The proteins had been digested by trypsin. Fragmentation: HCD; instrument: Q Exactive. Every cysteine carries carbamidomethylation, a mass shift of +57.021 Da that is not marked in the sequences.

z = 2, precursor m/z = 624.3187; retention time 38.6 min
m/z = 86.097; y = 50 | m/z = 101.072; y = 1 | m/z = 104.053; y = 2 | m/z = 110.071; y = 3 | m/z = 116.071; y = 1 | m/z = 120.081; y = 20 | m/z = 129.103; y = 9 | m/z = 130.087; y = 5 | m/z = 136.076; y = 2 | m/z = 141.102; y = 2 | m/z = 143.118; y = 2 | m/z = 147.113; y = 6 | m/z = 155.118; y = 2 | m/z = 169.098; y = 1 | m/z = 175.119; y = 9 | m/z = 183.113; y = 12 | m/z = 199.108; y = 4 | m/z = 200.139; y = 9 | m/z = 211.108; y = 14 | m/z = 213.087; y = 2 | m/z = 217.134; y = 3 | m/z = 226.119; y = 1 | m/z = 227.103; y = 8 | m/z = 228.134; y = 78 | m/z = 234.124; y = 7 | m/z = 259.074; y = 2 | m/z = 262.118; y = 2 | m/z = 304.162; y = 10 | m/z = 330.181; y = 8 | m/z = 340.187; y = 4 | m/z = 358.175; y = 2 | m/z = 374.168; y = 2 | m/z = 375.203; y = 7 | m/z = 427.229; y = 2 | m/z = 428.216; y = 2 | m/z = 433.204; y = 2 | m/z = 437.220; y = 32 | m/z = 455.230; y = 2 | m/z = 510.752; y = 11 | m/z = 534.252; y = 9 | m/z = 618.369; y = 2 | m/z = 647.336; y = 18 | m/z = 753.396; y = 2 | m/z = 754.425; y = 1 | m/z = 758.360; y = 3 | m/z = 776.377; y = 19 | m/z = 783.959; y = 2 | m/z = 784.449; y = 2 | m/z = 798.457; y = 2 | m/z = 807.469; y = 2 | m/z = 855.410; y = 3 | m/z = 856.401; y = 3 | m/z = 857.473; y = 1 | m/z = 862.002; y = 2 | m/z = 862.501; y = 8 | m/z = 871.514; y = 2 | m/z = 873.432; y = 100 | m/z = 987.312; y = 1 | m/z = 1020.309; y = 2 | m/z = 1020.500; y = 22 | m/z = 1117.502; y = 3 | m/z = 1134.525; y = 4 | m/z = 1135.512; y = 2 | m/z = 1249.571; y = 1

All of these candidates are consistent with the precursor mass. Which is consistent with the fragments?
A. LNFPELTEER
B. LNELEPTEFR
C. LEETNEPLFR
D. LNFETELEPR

A, LNFPELTEER.

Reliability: very strong
Fragment assignments:
- L/I immonium, 86.10
- F immonium, 120.08
- y1, 175.12
- int. PE-CO, 199.11
- a2, 200.14
- b2-NH3, 211.11
- int. PE, 227.10
- b2, 228.13
- int. NF-CO, 234.12
- int. NF, 262.12
- y2, 304.16
- int. PEL, 340.19
- b3-NH3, 358.18
- int. FPE, 374.17
- b3, 375.20
- y7-H2O^2, 428.22
- y3, 433.20
- y7^2, 437.22
- b4-NH3, 455.23
- y8^2, 510.75
- y4, 534.25
- y5, 647.34
- y6, 776.38
- y7-NH3, 856.40
- y7, 873.43
- y8, 1020.50